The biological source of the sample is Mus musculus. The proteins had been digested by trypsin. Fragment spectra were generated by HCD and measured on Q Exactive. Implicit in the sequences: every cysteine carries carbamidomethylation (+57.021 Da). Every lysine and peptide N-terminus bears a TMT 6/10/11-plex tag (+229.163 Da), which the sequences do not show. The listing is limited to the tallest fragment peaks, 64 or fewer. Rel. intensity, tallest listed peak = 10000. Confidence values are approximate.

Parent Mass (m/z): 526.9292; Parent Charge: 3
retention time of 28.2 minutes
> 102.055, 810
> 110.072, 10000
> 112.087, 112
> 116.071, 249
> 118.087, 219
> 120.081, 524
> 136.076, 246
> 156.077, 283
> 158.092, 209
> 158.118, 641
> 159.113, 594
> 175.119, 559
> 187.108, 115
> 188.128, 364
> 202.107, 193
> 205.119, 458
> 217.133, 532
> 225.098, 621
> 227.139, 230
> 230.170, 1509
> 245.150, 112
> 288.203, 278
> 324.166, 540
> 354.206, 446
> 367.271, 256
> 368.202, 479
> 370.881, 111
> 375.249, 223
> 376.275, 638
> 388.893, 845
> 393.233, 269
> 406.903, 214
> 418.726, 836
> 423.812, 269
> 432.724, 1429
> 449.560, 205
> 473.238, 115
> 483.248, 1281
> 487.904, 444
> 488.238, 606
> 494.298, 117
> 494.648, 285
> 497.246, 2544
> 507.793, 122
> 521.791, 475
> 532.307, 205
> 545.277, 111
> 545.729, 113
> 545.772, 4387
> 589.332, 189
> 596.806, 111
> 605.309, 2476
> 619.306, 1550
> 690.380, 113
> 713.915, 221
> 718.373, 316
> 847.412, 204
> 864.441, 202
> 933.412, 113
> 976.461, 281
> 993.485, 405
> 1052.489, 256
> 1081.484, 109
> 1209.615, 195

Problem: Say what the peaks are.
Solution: imm(E) (102.055), imm(H) (110.072), imm(R-17) (112.087), y1 (118.087), imm(F) (120.081), imm(Y) (136.076), y2-18 (187.108), y2 (205.119), int HS (225.098), tag ion (230.170), y3-18 (324.166), b4(2+) (368.202), b1 (393.233), b5(2+) (432.724), b6-18(2+) (488.238), b6(2+) (497.246), b2-17 (532.307), b7(2+) (545.772), b3-17 (589.332), b8(2+) (619.306), b4-17 (718.373), b5-17 (847.412), b5 (864.441), b6-17 (976.461), b6 (993.485)

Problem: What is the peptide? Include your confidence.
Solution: YRGEEEPFHSV (firm)